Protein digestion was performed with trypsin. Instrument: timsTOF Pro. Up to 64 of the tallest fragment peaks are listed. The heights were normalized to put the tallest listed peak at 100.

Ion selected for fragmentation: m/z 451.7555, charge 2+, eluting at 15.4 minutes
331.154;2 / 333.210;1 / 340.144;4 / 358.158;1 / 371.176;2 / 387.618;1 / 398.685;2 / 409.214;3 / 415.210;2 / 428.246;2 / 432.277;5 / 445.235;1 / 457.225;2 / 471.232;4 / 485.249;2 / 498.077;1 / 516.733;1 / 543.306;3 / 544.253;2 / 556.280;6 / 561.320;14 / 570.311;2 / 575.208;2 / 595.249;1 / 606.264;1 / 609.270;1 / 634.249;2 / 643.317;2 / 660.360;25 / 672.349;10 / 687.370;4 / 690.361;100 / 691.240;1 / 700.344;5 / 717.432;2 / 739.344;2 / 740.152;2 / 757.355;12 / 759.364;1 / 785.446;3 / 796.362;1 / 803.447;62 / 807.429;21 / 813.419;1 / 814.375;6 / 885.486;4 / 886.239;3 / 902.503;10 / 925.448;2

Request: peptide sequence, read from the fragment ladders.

The neutral mass is 901.496 Da for the 2+ precursor at m/z 451.7555.

Reading from the C-terminal end, the y series starts at water plus a proton (19.018):
y 333.210: +314.192 = a gap consistent with K + W
y 432.277: +99.067 = V
y 561.320: +129.043 = E
y 690.361: +129.041 = E
y 803.447: +113.086 = L/I
MH+ - last y ion: 99.06 = V

Result: VLEEV<gap 314.192>, incomplete where a mass is shown. Read L as L or I.

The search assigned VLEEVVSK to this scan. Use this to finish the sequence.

Gap 314.192 -> VSK (314.195)
Peptide mass: 901.512 Da (calculated).

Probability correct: 99%
Ions assigned:
- y3, 333.21
- int. EEV, 358.16
- y4, 432.28
- int. EEVV, 457.23
- y5-H2O, 543.31
- y5, 561.32
- b5, 570.31
- y6-H2O, 672.35
- y6, 690.36
- y7-H2O, 785.45
- y7, 803.45